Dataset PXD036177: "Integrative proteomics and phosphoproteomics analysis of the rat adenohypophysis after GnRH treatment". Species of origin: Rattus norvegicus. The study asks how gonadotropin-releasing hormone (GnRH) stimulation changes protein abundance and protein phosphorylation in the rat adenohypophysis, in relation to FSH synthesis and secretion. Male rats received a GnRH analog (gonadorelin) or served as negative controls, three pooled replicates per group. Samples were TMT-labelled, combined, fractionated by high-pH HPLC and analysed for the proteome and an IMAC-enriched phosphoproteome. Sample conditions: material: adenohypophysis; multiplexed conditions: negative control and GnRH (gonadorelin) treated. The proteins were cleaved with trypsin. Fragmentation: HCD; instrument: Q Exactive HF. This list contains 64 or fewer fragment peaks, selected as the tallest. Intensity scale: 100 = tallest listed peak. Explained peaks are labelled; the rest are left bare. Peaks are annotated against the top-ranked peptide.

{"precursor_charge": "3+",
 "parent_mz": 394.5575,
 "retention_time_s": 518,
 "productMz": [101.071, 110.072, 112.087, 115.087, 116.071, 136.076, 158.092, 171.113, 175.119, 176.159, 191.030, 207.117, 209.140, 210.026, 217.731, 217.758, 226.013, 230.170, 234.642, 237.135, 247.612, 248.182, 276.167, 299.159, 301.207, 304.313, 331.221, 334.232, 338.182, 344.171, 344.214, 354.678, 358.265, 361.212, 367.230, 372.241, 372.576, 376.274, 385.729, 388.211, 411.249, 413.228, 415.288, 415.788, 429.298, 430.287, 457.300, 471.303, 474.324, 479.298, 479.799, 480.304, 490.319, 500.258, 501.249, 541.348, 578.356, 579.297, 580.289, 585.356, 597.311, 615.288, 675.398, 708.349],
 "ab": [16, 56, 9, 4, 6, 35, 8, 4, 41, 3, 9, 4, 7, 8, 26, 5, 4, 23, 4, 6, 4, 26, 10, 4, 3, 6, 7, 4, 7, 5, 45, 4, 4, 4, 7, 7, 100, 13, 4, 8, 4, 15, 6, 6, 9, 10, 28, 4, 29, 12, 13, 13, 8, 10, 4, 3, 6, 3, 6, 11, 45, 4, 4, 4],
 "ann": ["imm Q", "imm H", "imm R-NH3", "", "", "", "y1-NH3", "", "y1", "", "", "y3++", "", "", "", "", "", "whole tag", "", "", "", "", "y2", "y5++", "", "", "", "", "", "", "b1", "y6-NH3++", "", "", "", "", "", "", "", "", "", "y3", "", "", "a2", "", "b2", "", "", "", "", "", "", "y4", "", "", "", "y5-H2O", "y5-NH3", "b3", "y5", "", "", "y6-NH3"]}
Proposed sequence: [+229.1629]-NLQPSHTR (prob. 99%)
Chemical formula: C47[13C]4H85N16[15N]O15; Theoretical neutral mass: 1180.6516 Da; Error: -0.8 ppm; Cleavages seen: 7 of 7; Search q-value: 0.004; Measured neutral mass: 1180.651 Da; Specificity: one end was not made by the enzyme; Order taken from the database: none